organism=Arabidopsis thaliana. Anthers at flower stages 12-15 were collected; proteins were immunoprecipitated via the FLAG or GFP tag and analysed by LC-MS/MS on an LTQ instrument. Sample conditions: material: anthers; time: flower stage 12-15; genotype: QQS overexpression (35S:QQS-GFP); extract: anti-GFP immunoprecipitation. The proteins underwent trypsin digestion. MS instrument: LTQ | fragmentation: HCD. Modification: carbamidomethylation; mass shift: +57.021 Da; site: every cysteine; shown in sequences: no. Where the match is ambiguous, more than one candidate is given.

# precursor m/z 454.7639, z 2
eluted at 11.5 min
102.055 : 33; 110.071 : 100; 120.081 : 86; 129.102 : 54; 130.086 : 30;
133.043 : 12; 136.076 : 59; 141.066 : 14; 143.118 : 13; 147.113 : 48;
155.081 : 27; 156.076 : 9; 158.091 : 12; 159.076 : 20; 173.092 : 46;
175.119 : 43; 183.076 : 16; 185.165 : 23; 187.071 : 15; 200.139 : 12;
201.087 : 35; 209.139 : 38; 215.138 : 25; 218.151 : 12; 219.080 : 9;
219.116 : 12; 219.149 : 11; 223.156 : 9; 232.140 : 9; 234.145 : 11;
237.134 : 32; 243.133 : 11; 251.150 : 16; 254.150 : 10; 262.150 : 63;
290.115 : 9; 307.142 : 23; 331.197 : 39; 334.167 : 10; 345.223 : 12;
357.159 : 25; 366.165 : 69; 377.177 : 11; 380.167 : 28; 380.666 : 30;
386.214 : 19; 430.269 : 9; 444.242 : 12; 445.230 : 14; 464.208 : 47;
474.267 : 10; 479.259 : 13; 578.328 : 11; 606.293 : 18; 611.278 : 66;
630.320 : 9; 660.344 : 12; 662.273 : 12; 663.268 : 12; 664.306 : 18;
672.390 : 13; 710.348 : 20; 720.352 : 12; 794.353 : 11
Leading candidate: HVIEVPSK (confidence 99%)
Elemental formula: C41H69N11O12
Precursor mass error: +0.6 ppm
Backbone bonds with an ion: 5 of 7
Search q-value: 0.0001
Precursor neutral mass: 907.513 Da
Ion assignments: imm. E 102.055, imm. H 110.071, y1-H2O 129.102, y1-NH3 130.086, y1 147.113, a2 209.139, y2 234.145, b2 237.134, y3 331.197, y4 430.269, b4 479.259, b5 578.328, y6 672.390